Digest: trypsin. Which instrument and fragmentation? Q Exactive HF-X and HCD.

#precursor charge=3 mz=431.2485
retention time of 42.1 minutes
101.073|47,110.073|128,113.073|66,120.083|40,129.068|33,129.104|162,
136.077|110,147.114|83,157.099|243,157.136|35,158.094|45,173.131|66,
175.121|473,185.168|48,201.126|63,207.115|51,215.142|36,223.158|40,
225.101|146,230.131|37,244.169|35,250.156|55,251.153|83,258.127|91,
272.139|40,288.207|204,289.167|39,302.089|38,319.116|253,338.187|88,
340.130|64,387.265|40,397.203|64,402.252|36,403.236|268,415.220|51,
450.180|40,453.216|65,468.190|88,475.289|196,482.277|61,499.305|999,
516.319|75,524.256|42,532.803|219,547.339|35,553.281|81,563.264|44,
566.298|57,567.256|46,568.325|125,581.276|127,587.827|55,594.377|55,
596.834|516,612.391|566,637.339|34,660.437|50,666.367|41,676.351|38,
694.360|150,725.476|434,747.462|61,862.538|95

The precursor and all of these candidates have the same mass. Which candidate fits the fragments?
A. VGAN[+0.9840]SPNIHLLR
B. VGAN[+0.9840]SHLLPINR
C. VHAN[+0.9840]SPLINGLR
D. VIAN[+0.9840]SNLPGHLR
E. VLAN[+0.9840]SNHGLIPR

Option B. How many b and y ions does each candidate match? 8 for A, 14 for B, 3 for C, 4 for D and 2 for E.

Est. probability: 99%
What each peak is: 499.305 = y4; 612.391 = y5; 596.834 = y11^2; 175.121 = y1; 725.476 = y6; 157.099 = b2; 532.803 = y9^2; 475.289 = y8^2; 129.104 = a2; 225.101 = int SH; 110.073 = immonium H; 568.325 = y10^2; 862.538 = y7; 338.187 = int SHL; 251.153 = int HL; 453.216 = int N[+0.9840]SHL; 340.130 = int N[+0.9840]SH; 482.277 = y4-NH3; 587.827 = y11-H2O^2; 250.156 = y4^2; 101.073 = int GA-CO; 567.256 = b6; 158.094 = y1-NH3; 223.158 = int HL-CO; 272.139 = y2-NH3; 289.167 = y2; 402.252 = y3; 129.068 = int GA